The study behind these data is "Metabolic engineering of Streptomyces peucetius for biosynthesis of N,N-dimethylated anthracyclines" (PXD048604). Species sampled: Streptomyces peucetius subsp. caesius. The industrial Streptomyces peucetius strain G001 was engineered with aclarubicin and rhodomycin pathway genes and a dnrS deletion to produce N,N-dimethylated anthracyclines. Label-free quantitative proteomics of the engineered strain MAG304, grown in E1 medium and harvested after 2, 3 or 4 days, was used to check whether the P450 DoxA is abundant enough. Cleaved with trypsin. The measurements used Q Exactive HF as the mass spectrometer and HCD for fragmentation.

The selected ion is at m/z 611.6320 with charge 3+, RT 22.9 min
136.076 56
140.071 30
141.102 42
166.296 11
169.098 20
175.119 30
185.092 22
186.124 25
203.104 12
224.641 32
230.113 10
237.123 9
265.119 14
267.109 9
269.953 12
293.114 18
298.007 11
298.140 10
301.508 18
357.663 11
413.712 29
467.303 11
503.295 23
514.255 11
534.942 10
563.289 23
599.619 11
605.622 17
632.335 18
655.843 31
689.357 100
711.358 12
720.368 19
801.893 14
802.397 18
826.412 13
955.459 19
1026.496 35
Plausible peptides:
#1 ETYEK(cam)VAEHGEQTVR: 90%
Chemical formula: C77H121N23O29 | Calculated monoisotopic mass: 1831.8701 Da | Error: +2.2 ppm | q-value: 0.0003 | Protein's organism: Streptomyces peucetius
Peaks accounted for: 136.076 [imm(Y)]; 175.119 [y1]; 203.104 [a2]; 230.113 [int. QT]; 237.123 [int. TY-CO]; 265.119 [int. TY]; 267.109 [int. EH]; 293.114 [int. YE]; 413.712 [y7^2+]; 503.295 [y4]; 563.289 [y10^2+]; 605.622 [precursor-H2O^3+]; 632.335 [y5]; 655.843 [y11^2+]; 689.357 [y6]; 711.358 [y12-H2O^2+]; 720.368 [y12^2+]; 801.893 [y13^2+]; 802.397 [y13^2+ iso1]; 826.412 [y7]; 955.459 [y8]; 1026.496 [y9]